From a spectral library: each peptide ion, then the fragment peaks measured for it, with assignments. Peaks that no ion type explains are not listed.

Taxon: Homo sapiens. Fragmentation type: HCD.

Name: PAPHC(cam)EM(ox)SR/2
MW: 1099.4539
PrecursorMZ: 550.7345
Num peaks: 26
141.102 401 a2
169.097 242 b2
175.119 75 y1
207.124 166 internal PH-CO
235.119 526 internal PH
262.150 46 y2
298.095 36 internal HC(cam)
345.189 80 y3-CH4SO
386.164 688 y6-CH4SO 2+
395.149 51 internal PHC(cam)
409.186 32 y3
418.163 999 y6 2+
434.690 544 y7-CH4SO 2+
457.684 80 y7-H2O 2+
466.689 671 y7 2+
474.231 93 y4-CH4SO
518.735 97 prec-CH4SO 2+
538.229 143 y4
634.262 506 y5-CH4SO
698.260 569 y5
771.321 263 y6-CH4SO
835.320 237 y6
868.373 372 y7-CH4SO
932.370 149 y7
939.415 81 y8-CH4SO
1003.407 28 y8
Probability: 0.99

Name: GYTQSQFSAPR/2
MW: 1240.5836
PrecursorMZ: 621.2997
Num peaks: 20
175.118 528 y1
193.096 453 a2
221.092 217 b2
230.113 285 internal TQ
255.144 93 y2-NH3
272.172 368 y2
322.140 75 b3
343.207 365 y3
430.240 287 y4
432.187 99 b4-H2O
451.725 65 y8-H2O 2+
502.251 229 y9-H2O 2+
502.746 63 y9-NH3 2+
577.312 571 y5
612.792 89 prec-NH3 2+
705.365 272 y6
774.394 63 y7-H2O
792.401 999 y7
920.452 351 y8
1021.500 333 y9
Probability: 0.99

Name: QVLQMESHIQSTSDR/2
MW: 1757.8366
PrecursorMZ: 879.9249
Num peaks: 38
175.119 219 y1
200.139 349 a2
210.123 96 b2-H2O
211.110 23 b2-NH3
228.133 299 b2
242.150 144 internal LQ
323.207 48 b3-H2O
324.191 57 b3-NH3
341.217 156 b3
377.177 37 y3
451.264 86 b4-H2O
452.250 122 b4-NH3
469.276 37 b4
478.228 33 y4
565.256 199 y5
583.288 33 b5-NH3
645.790 113 y11 2+
675.302 31 y6-H2O
693.316 341 y6
700.810 155 y12-H2O 2+
701.304 179 y12-NH3 2+
709.819 142 y12 2+
766.361 399 y13 2+
806.397 269 y7
815.898 36 y14 2+
870.920 638 prec-H2O 2+
871.413 999 prec-NH3 2+
943.460 290 y8
953.443 33 b8
1012.488 28 y9-H2O
1030.490 462 y9
1066.523 47 b9
1159.533 408 y10
1177.563 36 b10-NH3
1290.571 466 y11
1401.606 105 y12-NH3
1418.638 344 y12
1531.702 381 y13
Probability: 0.99

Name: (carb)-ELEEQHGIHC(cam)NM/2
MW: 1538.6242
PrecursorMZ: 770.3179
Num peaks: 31
133.043 161 immonium C(cam)
145.061 228 a1
173.056 999 b1
215.139 255 internal LE-CO
241.083 85 internal EE-H2O
243.134 259 internal LE
258.145 74 a2
259.092 110 internal EE
264.101 73 y2
275.081 225 internal C(cam)N
286.139 467 b2
298.096 211 internal HC(cam)
308.172 193 internal HGI
354.165 81 internal LEE-H2O
372.177 179 internal LEE
407.106 189 y3-NH3
412.140 92 internal HC(cam)N
415.182 214 b3
424.131 230 y3
445.231 88 internal HGIH
468.202 110 internal GIHC(cam)
544.223 108 b4
561.190 534 y4
731.296 257 y6
849.336 116 b7-NH3
866.364 176 b7
868.355 268 y7
962.421 112 b8-NH3
1107.436 83 y9-H2O
1125.452 119 y9
1254.497 93 y10
Probability: 0.99

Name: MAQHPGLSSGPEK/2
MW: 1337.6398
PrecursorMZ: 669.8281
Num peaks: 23
110.072 181 immonium H
129.103 29 y1-H2O
130.087 22 y1-NH3
147.113 42 y1
175.091 40 a2
203.086 28 b2
227.104 25 internal PE
235.120 23 internal HP
331.144 90 b3
355.201 17 y3-H2O
373.210 38 y3
430.233 73 y4
436.230 29 y9 2+
440.209 251 a4
468.204 137 b4
495.754 56 y10-H2O 2+
517.266 101 y5
604.300 132 y6
774.404 150 y8
853.443 92 y9-H2O
871.454 999 y9
966.459 26 b10
1008.515 88 y10
Probability: 0.99

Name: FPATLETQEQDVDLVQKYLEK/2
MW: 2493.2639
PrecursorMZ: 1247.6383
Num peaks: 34
215.138 186 internal TL
217.133 456 a2
245.128 251 b2
252.133 688 internal PAT-H2O
258.144 255 y2-H2O
270.144 864 internal PAT
276.155 180 y2
298.154 171 b3-H2O
316.164 268 b3
383.227 506 internal PATL
389.239 229 y3
399.202 263 b4-H2O
417.211 490 b4
512.269 204 internal PATLE
534.294 138 y4-H2O
552.301 999 y4
613.316 155 internal PATLET
659.338 655 b6
680.396 662 y5
791.428 195 y6-NH3
808.454 680 y6
888.443 235 b8
907.520 470 y7
1017.494 213 b9
1020.602 538 y8
1135.624 466 y9
1174.101 204 y20 2+
1234.698 415 y10
1239.127 501 prec-NH3 2+
1474.667 168 b13
1606.833 241 y13
1835.923 536 y15
1836.922 685 y15 13C
1964.962 231 y16
Probability: 0.99